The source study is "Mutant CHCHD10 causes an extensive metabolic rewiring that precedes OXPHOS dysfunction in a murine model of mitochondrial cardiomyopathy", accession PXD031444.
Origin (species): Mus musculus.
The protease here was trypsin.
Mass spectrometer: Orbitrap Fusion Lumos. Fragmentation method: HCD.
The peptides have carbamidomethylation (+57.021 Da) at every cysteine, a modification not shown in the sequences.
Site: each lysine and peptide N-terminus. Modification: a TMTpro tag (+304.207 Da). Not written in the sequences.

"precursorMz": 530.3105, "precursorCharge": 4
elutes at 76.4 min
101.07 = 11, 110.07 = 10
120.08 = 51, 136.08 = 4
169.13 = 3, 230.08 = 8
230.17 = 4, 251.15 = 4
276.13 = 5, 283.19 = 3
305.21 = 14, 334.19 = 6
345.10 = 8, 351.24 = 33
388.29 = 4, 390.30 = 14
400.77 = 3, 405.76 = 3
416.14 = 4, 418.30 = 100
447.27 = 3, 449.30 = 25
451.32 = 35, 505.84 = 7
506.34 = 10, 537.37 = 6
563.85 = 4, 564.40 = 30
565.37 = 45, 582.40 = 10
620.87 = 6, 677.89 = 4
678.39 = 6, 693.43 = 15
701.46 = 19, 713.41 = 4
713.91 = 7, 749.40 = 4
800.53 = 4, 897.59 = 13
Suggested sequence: LFQADNDLPVHLK 0.99
Calculated monoisotopic mass: 2117.2130 Da | Error: -0.1 ppm | Matched intensity: 88% | Cleavages seen: 10 of 12 | Source protein: Cytochrome c oxidase subunit 7A1, mitochondrial (Cox7a1, P56392) | Residues: 32-44 | Taxon: Mus musculus
Identified fragments: b1 418.30 | imm F 120.08 | b2 565.37 | y1 451.32 | y3^2+ 351.24 | y2 564.40 | y5^2+ 449.30 | y3 701.46 | b3 693.43 | a1 390.30 | tag ion 305.21 | y5 897.59 | imm Q 101.07 | imm H 110.07 | internal DND 345.10 | internal DN 230.08 | y6^2+ 505.84 | internal PVH 334.19 | a2 537.37 | internal FQ 276.13 | internal ADND 416.14 | internal HL 251.15 | y4 800.53 | y10^2+ 713.41 | y9^2+ 677.89 | y4^2+ 400.77 | internal LPVH 447.27